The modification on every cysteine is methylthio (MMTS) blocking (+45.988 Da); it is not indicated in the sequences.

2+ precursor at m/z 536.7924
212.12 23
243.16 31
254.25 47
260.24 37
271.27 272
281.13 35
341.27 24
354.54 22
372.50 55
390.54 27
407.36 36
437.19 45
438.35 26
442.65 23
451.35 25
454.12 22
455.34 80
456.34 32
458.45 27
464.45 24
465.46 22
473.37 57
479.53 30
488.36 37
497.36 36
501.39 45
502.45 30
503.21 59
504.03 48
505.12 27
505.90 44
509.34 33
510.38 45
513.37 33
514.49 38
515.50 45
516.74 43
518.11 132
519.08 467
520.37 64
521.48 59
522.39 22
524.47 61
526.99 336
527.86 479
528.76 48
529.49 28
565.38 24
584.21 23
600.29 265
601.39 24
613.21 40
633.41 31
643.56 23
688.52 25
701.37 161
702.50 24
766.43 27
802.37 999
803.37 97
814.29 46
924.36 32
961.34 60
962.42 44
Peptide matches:
* NGVTTPINTR (99%)
Modifications: none
Mass error: +2.8 ppm
Explained intensity: 48%
Backbone bonds with an ion: 4 of 9
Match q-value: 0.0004
Protein: Nuclear pore complex protein Nup98-Nup96 (BEMITA_LOCUS4646, A0A9P0F2D6)
Protein's organism: Bemisia tabaci
Precursor neutral mass: 1071.570 Da
Order taken from the database: N1-V3, I7-R10
Peaks accounted for: 503.21 [y(4)], 600.29 [y(5)], 701.37 [y(6)], 802.37 [y(7)], 271.27 [b(3)], 455.34 [b(5)-H2O], 243.16 [a(3)], 527.86 [prec-H2O++], 601.39 [y(5) isotope], 702.50 [y(6) isotope], 803.37 [y(7) isotope]

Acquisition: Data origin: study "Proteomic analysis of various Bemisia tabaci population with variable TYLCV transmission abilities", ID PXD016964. In terms of species, the sample is from Bemisia tabaci. Sample details: material: whole adult insects; medium: cotton seedlings. The digest was prepared with trypsin. Run on LTQ Orbitrap Velos. Fragment m/z values are accurate only to about 0.5.